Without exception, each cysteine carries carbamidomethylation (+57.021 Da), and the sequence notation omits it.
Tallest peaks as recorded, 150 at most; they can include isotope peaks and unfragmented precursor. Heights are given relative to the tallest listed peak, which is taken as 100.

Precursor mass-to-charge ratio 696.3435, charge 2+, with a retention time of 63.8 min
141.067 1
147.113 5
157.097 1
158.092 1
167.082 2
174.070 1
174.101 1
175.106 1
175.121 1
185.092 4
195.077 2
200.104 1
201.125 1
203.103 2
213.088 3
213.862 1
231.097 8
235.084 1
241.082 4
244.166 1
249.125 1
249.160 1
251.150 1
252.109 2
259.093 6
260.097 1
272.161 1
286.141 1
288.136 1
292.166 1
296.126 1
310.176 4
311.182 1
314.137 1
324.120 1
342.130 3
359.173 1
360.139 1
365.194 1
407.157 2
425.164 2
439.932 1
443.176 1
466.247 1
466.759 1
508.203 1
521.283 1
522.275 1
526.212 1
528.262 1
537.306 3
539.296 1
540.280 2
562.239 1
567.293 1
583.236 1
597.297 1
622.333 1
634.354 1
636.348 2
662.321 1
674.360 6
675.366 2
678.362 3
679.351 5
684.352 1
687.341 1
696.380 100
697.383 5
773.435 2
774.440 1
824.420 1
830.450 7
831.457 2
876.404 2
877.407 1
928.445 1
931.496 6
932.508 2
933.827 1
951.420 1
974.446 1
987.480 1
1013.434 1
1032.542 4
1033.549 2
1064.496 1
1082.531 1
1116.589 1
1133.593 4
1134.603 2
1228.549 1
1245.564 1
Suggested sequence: EETTTGVHNLYK
Estimated confidence: 99%
Molecular formula: C60H94N16O22; Bonds covered: 9 of 11; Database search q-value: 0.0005; Protein: Adenosylhomocysteinase (Ahcy, P10760); Location: 155-166; Taxon: Rattus norvegicus; Measured neutral mass: 1390.672 Da; Termini: one end was not made by the enzyme; Stretches of unproven order: N9-L10
Fragment matches: 147.113: y1; 157.097: int(GV); 175.106: int(TT-CO); 185.092: int(TT-H2O); 203.103: int(TT); 231.097: a2; 241.082: b2-H2O; 252.109: int(HN); 259.093: b2; 260.097: b2 13C; 292.166: y2-H2O; 310.176: y2; 311.182: y2 13C; 342.130: b3-H2O; 360.139: b3; 365.194: int(HNL); 443.176: b4-H2O; 466.247: y8++; 537.306: y4; 562.239: b5; 567.293: y10++; 674.360: y5; 675.366: y5 13C; 687.341: p-H2O++; 773.435: y6; 774.440: y6 13C; 830.450: y7; 831.457: y7 13C; 931.496: y8; 932.508: y8 13C; 951.420: b9-H2O; 1032.542: y9; 1033.549: y9 13C; 1064.496: b10-H2O; 1082.531: b10; 1116.589: y10-NH3; 1133.593: y10; 1134.603: y10 13C; 1228.549: b11-NH3; 1245.564: b11

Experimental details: The analysed material came from Rattus norvegicus. The sample: strain: Sprague-Dawley; material: liver; treatment: disulfiram; dose: 100 mg/kg body weight; medium: standard diet; time: 12 weeks. The proteins were cleaved with trypsin. Instrument = Q Exactive; fragmentation = HCD.